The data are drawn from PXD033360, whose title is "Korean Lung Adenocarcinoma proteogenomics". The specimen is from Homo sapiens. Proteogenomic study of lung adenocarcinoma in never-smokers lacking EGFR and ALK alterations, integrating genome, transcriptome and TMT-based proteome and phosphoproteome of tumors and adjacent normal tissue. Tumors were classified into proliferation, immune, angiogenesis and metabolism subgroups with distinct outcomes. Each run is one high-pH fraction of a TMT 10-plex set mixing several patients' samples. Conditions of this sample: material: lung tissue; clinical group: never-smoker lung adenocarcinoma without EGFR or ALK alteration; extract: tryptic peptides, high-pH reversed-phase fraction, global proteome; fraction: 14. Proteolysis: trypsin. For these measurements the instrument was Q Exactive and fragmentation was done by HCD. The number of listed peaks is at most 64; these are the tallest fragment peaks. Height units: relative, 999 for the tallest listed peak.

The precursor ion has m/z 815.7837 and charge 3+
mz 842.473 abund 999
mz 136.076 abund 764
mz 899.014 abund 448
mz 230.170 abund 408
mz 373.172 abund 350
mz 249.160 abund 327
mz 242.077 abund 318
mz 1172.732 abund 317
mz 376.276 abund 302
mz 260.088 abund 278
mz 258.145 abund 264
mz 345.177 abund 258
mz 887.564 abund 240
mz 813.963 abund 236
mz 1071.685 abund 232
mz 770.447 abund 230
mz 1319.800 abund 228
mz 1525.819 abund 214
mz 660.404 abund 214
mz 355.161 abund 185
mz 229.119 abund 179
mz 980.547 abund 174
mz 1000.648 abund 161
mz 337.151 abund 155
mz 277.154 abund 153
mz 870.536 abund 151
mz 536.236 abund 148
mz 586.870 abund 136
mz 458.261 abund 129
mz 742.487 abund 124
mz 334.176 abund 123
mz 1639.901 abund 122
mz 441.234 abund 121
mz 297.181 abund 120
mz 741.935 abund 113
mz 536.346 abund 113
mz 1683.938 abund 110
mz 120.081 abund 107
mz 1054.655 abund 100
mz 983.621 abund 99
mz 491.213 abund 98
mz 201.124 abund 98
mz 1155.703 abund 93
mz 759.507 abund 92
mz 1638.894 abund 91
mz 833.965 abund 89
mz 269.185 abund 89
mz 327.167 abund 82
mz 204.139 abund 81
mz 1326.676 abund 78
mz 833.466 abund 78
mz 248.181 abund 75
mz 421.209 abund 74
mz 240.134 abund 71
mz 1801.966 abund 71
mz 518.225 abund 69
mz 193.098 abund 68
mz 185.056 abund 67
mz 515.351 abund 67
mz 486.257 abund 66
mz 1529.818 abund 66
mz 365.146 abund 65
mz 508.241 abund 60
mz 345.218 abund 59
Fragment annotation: [(120.081, "imm F"), (136.076, "imm Y"), (201.124, "a2"), (229.119, "b2"), (230.170, "whole tag"), (240.134, "SGL-H2O internal"), (242.077, "DSG-H2O internal"), (249.160, "LY-CO internal"), (258.145, "SGL internal"), (260.088, "DSG internal"), (277.154, "LY internal"), (334.176, "GLY internal"), (345.177, "a4"), (355.161, "b4-H2O"), (365.146, "GSGY internal"), (373.172, "b4"), (376.276, "y1"), (421.209, "SGLY internal"), (458.261, "a5"), (486.257, "b5"), (515.351, "y2-NH3"), (536.346, "y7²⁺"), (586.870, "y8²⁺"), (660.404, "y9²⁺"), (741.935, "y10²⁺"), (759.507, "y4"), (770.447, "y11²⁺"), (813.963, "y12²⁺"), (833.466, "y13-H2O²⁺"), (833.965, "y13-NH3²⁺"), (842.473, "y13²⁺"), (870.536, "y5-NH3"), (887.564, "y5"), (899.014, "y14²⁺"), (980.547, "y15²⁺"), (983.621, "y6-NH3"), (1000.648, "y6"), (1054.655, "y7-NH3"), (1071.685, "y7"), (1155.703, "y8-NH3"), (1172.732, "y8"), (1319.800, "y9"), (1683.938, "y13")]
Assignment: IDSGLYLGSGYFTAIQNLRK[TMT6plex]
Match probability: 99%
PTMs: a TMT 6/10/11-plex tag on K20; Chemical formula: C109[13C]4H178N27[15N]O32; Calculated mass: 2444.3266 Da; Bonds covered: 15 of 19; Protein's organism: Homo sapiens; Precursor neutral mass: 2444.329 Da